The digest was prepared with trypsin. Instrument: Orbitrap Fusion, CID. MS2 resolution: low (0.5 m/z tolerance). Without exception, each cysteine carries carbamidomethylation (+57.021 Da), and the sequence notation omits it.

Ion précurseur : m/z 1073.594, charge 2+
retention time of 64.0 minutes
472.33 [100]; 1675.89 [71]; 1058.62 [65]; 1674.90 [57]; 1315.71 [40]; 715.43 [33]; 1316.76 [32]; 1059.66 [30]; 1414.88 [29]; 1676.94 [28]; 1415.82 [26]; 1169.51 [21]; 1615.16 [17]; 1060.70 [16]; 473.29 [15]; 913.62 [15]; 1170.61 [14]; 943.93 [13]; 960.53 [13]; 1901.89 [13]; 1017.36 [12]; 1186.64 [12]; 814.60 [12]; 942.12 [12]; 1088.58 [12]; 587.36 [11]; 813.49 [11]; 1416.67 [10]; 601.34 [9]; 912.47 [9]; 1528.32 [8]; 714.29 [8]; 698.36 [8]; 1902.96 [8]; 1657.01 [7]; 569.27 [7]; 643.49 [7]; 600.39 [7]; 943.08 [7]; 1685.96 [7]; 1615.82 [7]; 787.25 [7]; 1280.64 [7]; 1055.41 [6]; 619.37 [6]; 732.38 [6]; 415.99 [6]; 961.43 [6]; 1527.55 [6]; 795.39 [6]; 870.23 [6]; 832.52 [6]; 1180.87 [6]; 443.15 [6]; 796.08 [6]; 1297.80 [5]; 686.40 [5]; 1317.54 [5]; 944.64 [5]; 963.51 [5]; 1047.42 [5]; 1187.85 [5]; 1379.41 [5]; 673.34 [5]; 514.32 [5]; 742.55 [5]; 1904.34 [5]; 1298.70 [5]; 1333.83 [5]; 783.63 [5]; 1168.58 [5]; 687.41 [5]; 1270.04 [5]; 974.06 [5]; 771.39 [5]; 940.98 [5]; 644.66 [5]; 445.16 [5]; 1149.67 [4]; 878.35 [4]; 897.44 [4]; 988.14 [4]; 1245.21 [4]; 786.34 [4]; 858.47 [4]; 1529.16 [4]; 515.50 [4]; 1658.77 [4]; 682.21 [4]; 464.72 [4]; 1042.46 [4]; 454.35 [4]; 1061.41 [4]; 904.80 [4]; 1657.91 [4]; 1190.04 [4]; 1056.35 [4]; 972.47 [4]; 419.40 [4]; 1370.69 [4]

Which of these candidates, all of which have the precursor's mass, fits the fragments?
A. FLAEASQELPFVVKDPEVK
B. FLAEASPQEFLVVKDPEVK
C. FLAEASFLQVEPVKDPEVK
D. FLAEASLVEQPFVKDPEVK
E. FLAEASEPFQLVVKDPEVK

Selected: D, FLAEASLVEQPFVKDPEVK.

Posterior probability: 99%
Peak annotations:
  472.33 y4
  587.36 y5
  715.43 y6
  814.60 y7
  1058.62 y9
  1186.64 y10
  1315.71 y11
  1414.88 y12
  1685.96 y15
  943.93 y17 2+
  619.37 b6
  732.38 b7
  960.53 b9
  1088.58 b10
  1674.90 b15
  454.35 y4-H2O
  569.27 y5-H2O
  698.36 y6-NH3
  1297.80 y11-H2O
  514.32 b5-H2O
  601.34 b6-H2O
  714.29 b7-H2O
  813.49 b8-H2O
  1657.01 b15-H2O
  942.12 b17-H2O 2+
  473.29 y4 iso1
  1059.66 y9 iso1
  1316.76 y11 iso1
  1415.82 y12 iso1
  1675.89 b15 iso1